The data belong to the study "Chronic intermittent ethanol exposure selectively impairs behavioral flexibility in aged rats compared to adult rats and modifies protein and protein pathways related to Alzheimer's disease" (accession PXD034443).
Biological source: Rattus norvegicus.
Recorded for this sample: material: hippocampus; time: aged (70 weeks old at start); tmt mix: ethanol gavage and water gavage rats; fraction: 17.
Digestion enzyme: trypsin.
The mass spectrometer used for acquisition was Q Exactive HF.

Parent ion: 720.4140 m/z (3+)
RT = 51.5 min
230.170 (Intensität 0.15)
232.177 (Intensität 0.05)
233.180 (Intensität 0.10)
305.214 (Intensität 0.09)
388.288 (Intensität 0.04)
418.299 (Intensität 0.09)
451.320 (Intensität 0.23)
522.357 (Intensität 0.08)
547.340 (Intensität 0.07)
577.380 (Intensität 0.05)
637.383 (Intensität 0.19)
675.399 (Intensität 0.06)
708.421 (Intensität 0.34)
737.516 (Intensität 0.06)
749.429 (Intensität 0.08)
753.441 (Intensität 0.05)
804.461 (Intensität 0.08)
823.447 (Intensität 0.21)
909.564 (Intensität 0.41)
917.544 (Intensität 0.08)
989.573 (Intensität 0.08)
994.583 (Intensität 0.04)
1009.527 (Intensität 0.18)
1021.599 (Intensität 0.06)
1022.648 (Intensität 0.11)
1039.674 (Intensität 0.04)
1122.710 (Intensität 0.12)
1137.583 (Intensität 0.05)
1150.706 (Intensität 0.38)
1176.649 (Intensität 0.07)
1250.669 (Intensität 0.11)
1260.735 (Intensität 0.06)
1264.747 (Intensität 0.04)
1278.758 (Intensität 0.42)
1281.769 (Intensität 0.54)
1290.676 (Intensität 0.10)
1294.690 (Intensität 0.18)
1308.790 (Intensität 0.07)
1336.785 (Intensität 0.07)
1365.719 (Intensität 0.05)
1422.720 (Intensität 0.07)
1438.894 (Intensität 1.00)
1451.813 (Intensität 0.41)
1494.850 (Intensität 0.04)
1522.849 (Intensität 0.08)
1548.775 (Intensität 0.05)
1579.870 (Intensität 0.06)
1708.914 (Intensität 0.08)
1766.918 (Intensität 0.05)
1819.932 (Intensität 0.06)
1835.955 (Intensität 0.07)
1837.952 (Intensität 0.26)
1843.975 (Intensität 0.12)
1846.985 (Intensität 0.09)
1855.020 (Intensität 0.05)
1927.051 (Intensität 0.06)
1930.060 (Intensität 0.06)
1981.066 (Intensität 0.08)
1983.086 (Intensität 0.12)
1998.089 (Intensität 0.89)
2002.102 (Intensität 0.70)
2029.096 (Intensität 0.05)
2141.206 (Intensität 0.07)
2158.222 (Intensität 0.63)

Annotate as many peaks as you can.
- y1, 451.320
- y3, 637.383
- y4, 708.421
- y5, 823.447
- y6, 1009.527
- y7, 1137.583
- y8, 1250.669
- y10, 1422.720
- b1, 737.516
- b3, 909.564
- b4, 1022.648
- b5, 1150.706
- b6, 1336.785
- b7, 1451.813
- b8, 1522.849
- b9, 1579.870
- b10, 1708.914
- a5, 1122.710
- a6, 1308.790
- a8, 1494.850
- cleaved tag, 305.214

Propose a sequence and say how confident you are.
(+304.21)-K(+304.21)GDLQWN(+0.98)AGEK(+304.21)
Probability: 99%

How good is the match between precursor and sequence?
By calculation the m/z is 720.4141, which means an error of -0.1 ppm.

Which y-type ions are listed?
y1, y3, y4, y5, y6, y7, y8 and y10.

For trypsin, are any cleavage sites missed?
n = 1; after K1.